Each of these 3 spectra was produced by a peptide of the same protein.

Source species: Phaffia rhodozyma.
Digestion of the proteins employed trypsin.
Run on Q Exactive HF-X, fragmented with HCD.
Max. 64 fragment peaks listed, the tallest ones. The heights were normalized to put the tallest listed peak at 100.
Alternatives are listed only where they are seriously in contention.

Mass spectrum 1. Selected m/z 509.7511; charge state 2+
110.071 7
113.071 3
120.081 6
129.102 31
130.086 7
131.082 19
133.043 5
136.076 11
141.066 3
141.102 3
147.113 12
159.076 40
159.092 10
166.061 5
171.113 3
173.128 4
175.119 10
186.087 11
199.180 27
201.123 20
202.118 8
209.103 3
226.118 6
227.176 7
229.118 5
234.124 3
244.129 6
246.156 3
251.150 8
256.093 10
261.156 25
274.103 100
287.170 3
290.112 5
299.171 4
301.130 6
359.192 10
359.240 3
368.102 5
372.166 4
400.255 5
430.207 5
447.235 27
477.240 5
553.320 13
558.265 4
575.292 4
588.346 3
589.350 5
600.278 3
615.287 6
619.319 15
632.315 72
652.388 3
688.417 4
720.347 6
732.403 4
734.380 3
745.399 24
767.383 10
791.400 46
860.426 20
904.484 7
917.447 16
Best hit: TGDIGQWNK
Match confidence: confident, 99%
Labelled peaks: y1-H2O+ 129.102, y1-NH3+ 130.086, a2+ 131.082, b2-H2O+ 141.066, y1+ 147.113, b2+ 159.076, imm(W) 159.092, internal IG 171.113, internal GQ 186.087, internal DI-CO 201.123, internal DI 229.118, y2-NH3+ 244.129, b3-H2O+ 256.093, y2+ 261.156, b3+ 274.103, internal IGQ 299.171, internal WN 301.130, internal GQW 372.166, y3-NH3+ 430.207, y3+ 447.235, y4-NH3+ 558.265, y4+ 575.292, y5-NH3+ 615.287, y5+ 632.315, y6+ 745.399, y7+ 860.426, y8+ 917.447

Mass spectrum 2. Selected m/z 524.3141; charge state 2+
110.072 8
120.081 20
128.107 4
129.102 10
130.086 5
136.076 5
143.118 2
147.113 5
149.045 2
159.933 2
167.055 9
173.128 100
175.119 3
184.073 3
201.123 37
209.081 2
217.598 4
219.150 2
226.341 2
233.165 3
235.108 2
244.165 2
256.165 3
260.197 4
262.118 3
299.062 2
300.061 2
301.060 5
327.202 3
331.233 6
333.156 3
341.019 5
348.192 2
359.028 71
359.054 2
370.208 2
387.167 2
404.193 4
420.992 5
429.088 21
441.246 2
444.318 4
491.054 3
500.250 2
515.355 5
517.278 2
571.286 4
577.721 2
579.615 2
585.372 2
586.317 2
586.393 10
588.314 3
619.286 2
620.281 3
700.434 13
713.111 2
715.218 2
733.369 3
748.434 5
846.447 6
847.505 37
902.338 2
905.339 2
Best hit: TVFNAALALK
Match confidence: confident, 99%
Labelled peaks: imm(F) 120.081, y1-H2O+ 129.102, y1-NH3+ 130.086, y1+ 147.113, a2+ 173.128, b2+ 201.123, internal AAL 256.165, y2+ 260.197, internal FN 262.118, internal AALA 327.202, y3+ 331.233, internal FNA 333.156, b3+ 348.192, internal NAAL 370.208, internal FNAA 404.193, y4+ 444.318, y5+ 515.355, y6+ 586.393, y7+ 700.434, y8+ 847.505

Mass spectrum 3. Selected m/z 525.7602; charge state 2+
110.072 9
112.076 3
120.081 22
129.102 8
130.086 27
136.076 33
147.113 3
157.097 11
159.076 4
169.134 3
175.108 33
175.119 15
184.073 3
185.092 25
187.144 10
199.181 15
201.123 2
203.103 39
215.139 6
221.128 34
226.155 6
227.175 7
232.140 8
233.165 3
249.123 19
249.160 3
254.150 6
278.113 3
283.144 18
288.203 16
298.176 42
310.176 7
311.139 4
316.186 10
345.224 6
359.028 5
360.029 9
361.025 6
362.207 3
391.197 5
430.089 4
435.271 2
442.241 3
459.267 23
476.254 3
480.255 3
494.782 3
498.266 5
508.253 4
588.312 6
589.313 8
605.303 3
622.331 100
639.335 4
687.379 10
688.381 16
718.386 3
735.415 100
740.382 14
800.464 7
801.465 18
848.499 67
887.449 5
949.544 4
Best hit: YFTLSEYK
Match confidence: confident, 99%
Labelled peaks: imm(F) 120.081, y1-H2O+ 129.102, y1-NH3+ 130.086, imm(Y) 136.076, y1+ 147.113, a2+ 283.144, y2+ 310.176, b2+ 311.139, y5+ 639.335, y6+ 740.382, y7+ 887.449
Looks chimeric with: TTILYNLGR, 2+, precursor 525.80. Ions: y1+ 175.119, b2+ 203.103, y2+ 232.140, b3+ 316.186, y3+ 345.224, y4+ 459.267, y5+ 622.331, y6+ 735.415, y7+ 848.499, y8+ 949.544

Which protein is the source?
Acyl-CoA synthetase (A0A0F7SRA7).

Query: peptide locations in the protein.
YFTLSEYK (267-274), TVFNAALALK (567-576), TGDIGQWNK (713-721).

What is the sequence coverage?
covered=27; length=879 residues; coverage=3%